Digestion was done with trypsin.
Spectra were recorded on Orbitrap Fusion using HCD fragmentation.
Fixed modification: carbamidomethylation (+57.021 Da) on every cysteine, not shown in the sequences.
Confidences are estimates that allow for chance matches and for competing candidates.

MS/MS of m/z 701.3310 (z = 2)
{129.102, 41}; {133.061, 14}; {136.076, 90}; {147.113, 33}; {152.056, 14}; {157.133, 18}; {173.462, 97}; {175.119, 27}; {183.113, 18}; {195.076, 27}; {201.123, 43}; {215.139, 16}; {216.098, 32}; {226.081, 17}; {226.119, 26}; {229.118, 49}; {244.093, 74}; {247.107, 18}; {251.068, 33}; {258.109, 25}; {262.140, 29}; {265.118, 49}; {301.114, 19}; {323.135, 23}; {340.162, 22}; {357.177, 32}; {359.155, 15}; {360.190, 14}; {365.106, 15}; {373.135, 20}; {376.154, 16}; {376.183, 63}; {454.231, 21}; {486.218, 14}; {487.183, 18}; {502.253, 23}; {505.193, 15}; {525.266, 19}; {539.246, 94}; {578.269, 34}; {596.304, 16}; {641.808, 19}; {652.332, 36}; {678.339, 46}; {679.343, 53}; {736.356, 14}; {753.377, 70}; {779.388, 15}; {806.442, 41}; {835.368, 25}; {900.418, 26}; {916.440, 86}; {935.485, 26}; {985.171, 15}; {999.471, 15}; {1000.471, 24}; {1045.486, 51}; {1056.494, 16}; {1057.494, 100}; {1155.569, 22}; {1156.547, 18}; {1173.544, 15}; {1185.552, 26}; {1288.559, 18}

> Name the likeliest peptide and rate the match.
1. LDQEYTIYNDK	secure

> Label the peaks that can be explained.
129.10	y1-H2O+
136.08	Y immonium
147.11	y1+
201.12	a2+
229.12	b2+
262.14	y2+
357.18	b3+
359.16	y3-NH3+
373.14	internal DQE
376.18	y3+
486.22	b4+
539.25	y4+
578.27	y9-H2O++
652.33	y5+
736.36	y6-NH3+
753.38	y6+
916.44	y7+
1045.49	y8+
1173.54	y9+
1288.56	y10+